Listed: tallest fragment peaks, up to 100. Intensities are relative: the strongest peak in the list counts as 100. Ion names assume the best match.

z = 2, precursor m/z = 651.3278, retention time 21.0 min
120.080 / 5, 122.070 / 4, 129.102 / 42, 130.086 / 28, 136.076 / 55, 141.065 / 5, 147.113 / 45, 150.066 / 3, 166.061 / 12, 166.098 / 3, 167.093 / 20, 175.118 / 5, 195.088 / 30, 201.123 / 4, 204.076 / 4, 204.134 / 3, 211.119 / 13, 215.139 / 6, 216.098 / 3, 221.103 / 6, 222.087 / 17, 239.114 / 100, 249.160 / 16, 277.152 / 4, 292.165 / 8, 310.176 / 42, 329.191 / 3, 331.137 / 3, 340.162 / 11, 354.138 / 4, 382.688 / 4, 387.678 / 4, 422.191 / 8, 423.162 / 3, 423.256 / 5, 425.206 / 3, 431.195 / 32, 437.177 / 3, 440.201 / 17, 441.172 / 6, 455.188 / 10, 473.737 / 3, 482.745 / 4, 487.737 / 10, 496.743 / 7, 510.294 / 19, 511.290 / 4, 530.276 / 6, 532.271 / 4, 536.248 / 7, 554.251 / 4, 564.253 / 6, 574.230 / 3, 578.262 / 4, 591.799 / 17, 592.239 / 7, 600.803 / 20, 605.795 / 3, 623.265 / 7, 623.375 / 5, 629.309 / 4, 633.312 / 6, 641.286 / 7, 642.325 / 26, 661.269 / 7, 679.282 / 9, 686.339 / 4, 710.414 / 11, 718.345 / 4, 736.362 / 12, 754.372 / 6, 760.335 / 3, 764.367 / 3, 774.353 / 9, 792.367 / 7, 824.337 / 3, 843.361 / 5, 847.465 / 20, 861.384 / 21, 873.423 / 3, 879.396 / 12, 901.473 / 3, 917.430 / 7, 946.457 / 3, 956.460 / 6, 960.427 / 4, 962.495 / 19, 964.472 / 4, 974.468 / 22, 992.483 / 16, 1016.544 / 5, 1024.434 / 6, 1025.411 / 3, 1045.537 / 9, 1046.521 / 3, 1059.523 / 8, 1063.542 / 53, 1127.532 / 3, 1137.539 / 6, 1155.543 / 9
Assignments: 147.113 [y1 +K]; 310.176 [y2 +Y]; 423.256 [y3 +L]; 510.294 [y4 +S]; 623.375 [y5 +I]; 710.414 [y6 +S]; 847.465 [y7 +H]; 962.495 [y8 +D]; 1063.542 [y9 +T]; 532.271 [y9²⁺]; 600.803 [y10²⁺ +H]; 239.114 [b2 +TH]; 340.162 [b3 +T]; 455.188 [b4 +D]; 679.282 [b6 +HS]; 792.367 [b7 +I]; 879.396 [b8 +S]; 440.201 [b8²⁺]; 992.483 [b9 +L]; 496.743 [b9²⁺]; 1155.543 [b10 +Y]; 129.102 [y1-H2O]; 130.086 [y1-NH3]; 292.165 [y2-H2O]; 1045.537 [y9-H2O]; 1046.521 [y9-NH3]; 591.799 [y10-H2O²⁺]; 221.103 [b2-H2O]; 437.177 [b4-H2O]; 574.230 [b5-H2O]; 661.269 [b6-H2O]; 331.137 [b6-H2O²⁺]; 774.353 [b7-H2O]; 387.678 [b7-H2O²⁺]; 861.384 [b8-H2O]; 431.195 [b8-H2O²⁺]; 974.468 [b9-H2O]; 487.737 [b9-H2O²⁺]; 1137.539 [b10-H2O]; 211.119 [a2]; 764.367 [a7]; 642.325 [prec-H2O²⁺]; 201.123 [int(SI)]; 249.160 [int(LY-CO)]; 277.152 [int(LY)]; 354.138 [int(HTD)]; 441.172 [int(TDHS)]; 136.076 [imm. Y]
Peptide call: THTDHSISLYK
Posterior probability: 0.99
Modifications: none
Calculated mass: 1300.6412 Da
Precursor mass error: -0.1 ppm
Matched intensity: 73%
Bond coverage: 10 of 10
Measured neutral mass: 1300.641 Da
Order taken from the database: none

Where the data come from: Recorded for this sample: organism: Metallosphaera javensis and Candidatus Micrarchaeota ARM-1; material: whole cells; treatment: co-culture with symbiont ARM-1. Proteolytic enzyme: trypsin. Instrument: Orbitrap Exploris 480 (fragmentation by HCD).